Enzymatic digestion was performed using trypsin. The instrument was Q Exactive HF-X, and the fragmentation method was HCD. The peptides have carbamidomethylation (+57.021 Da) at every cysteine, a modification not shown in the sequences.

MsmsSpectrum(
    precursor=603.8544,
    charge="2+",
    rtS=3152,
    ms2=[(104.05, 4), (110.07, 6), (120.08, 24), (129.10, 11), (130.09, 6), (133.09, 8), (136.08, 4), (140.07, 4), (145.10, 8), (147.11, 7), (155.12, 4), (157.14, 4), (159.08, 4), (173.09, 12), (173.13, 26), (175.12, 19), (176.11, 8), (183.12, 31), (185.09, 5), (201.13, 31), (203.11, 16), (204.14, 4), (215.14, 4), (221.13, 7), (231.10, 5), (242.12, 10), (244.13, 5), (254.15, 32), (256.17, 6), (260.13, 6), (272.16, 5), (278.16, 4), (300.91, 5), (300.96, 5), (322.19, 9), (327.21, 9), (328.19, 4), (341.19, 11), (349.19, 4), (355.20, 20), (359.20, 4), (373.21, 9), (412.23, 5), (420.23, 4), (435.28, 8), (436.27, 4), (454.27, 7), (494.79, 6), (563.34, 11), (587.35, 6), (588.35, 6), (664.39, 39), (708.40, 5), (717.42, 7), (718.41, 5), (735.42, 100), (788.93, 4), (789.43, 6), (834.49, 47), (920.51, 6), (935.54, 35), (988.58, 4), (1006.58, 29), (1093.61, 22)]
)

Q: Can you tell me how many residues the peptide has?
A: Its length is 11 residues.

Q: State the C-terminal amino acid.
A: Arginine, written R.

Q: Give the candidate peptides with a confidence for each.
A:
1. LSATVATQLFR - 0.99

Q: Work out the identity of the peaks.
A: imm. F 120.08, AT-CO internal 145.10, SA internal 159.08, AT internal 173.09, a2 173.13, y1 175.12, b2-H2O 183.12, b2 201.13, SAT-H2O internal 242.12, b3-H2O 254.15, SAT internal 260.13, b3 272.16, y2 322.19, b4-H2O 355.20, SATV internal 359.20, b4 373.21, y3 435.28, b5-H2O 454.27, y9-H2O^2 494.79, y4 563.34, y5 664.39, y6-H2O 717.42, y6 735.42, y7 834.49, y8 935.54, y9-H2O 988.58, y9 1006.58, y10 1093.61

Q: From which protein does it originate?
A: Spermidine/putrescine import ATP-binding protein PotA (potA, A0AAW9JMG4, Carnobacterium maltaromaticum), residues 293 to 303.

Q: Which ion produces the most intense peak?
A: The ion at m/z 735.42 is y6, corresponding to the last 6 residues (ATQLFR), charge 1+.

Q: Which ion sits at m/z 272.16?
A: The m/z 272.16 peak is b3, meaning the first 3 residues (LSA), charge 1+.

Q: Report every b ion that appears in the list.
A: b2, b3 and b4.